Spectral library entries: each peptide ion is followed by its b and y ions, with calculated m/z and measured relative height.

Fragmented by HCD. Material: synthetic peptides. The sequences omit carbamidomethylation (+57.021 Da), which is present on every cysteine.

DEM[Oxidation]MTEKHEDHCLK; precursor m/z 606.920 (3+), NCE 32
147.113 31 y1
245.077 61 b2
392.112 46 b3
420.228 23 y3
469.711 27 y7(2+)
533.759 18 y8(2+)
557.286 47 y4
598.280 25 y9(2+)
648.804 65 y10(2+)
672.313 25 y5
714.324 76 y11(2+)
787.842 100 y12(2+)
801.356 41 y6
938.415 41 y7

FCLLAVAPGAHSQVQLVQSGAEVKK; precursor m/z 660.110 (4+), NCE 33
147.113 41 y1
275.208 16 y2
308.106 100 b2
374.276 15 y3
421.190 51 b3
423.738 10 y8(2+)
473.272 15 y9(2+)
534.274 16 b4
605.312 25 b5
621.674 38 y18(3+)
631.377 26 y6
645.353 30 y19(3+)
676.843 14 b13(2+)
702.055 13 y21(3+)
718.409 60 y7
726.377 17 b14(2+)
790.406 17 b15(2+)
819.452 17 y15(2+)
846.468 63 y8
883.481 18 y17(2+)
932.008 84 y18(2+)
945.536 32 y9
967.526 42 y19(2+)
1017.061 17 y20(2+)
1052.579 22 y21(2+)
1058.620 15 y10

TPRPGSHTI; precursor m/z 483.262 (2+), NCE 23
233.150 23 y2
355.209 3 b3
367.191 33 b7(2+)
370.208 3 y3
417.714 100 b8(2+)
432.738 4 y8(2+)
596.315 3 b6
611.315 4 y6
733.374 30 b7

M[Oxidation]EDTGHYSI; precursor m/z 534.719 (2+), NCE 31
110.071 40 immonium H
132.102 55 y1
219.134 100 y2
277.085 53 b2
344.124 45 b6(2+)
382.197 27 y3
392.112 26 b3
425.655 27 b7(2+)
469.171 34 b8(2+)
519.256 21 y4
550.181 32 b5
576.278 37 y5
677.325 53 y6
687.240 84 b6
792.352 79 y7
850.304 14 b7
921.395 31 y8

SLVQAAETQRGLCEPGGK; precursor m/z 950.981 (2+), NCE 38
201.123 84 b2
204.134 34 y2
261.156 29 y3
300.192 20 b3
358.208 100 y4
647.282 16 y6
701.841 14 y13(2+)
817.387 20 y8
1202.595 18 y11
1331.637 21 y12
1402.674 37 y13
1473.711 56 y14
1543.753 14 b14
1601.770 15 y15

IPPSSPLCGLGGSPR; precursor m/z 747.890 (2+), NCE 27
175.119 1 y1
211.144 13 b2
272.172 1 y2
308.197 1 b3
395.229 1 b4
473.247 1 y5
482.261 3 b5
507.263 1 y10(2+)
550.779 1 y11(2+)
642.822 12 y13(2+)
691.348 100 y14(2+)
803.383 2 y8
1013.520 9 y10
1022.534 1 b10
1100.552 2 y11
1187.584 2 y12
1284.636 32 y13

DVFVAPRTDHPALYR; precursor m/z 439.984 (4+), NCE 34
175.119 34 y1
215.103 25 b2
310.182 100 y5(2+)
338.182 9 y2
362.171 2 b3
378.711 3 y6(2+)
409.219 8 y10(3+)
432.898 14 y11(3+)
451.266 32 y3
465.921 18 y12(3+)
486.749 1 y8(2+)
514.944 29 y13(3+)
522.303 43 y4
532.277 1 b5
564.799 2 y9(2+)
613.325 35 y10(2+)
619.356 52 y5
648.844 100 y11(2+)
698.378 30 y12(2+)
756.415 13 y6
972.490 1 y8

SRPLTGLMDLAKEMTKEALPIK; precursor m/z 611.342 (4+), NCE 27
147.113 10 y1
244.140 4 b2
357.250 6 y3
363.219 6 b7(2+)
399.758 3 y7(2+)
428.739 2 b8(2+)
450.282 2 y8(2+)
454.277 3 b4
486.253 7 b9(2+)
491.290 6 y13(3+)
515.802 3 y9(2+)
529.632 4 y14(3+)
541.371 5 y5
555.325 4 b5
573.312 12 y15(3+)
580.323 4 y10(2+)
612.346 100 b6
630.014 2 y17(3+)
634.666 4 b17(3+)
642.361 2 b12(2+)
644.371 8 y11(2+)
658.345 2 b18(3+)
670.413 11 y6
679.889 18 y12(2+)
696.039 3 b19(3+)
706.882 5 b13(2+)
725.430 23 b7
728.390 7 b20(3+)
736.431 9 y13(2+)
766.085 11 b21(3+)
772.402 4 b14(2+)
793.945 30 y14(2+)
822.926 4 b15(2+)
856.471 5 b8
859.465 20 y15(2+)
944.518 3 y17(2+)
971.498 7 b9

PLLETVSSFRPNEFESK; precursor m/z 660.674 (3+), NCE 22
147.113 6 y1
211.144 44 b2
234.145 15 y2
324.228 15 b3
453.271 10 b4
510.256 2 y4
554.318 3 b5
565.814 3 b10(2+)
620.801 4 y10(2+)
653.387 3 b6
664.318 12 y11(2+)
713.852 15 y12(2+)
735.883 2 b13(2+)
764.376 28 y13(2+)
809.417 3 b14(2+)
828.897 36 y14(2+)
873.938 10 b15(2+)
885.439 100 y15(2+)
941.981 13 y16(2+)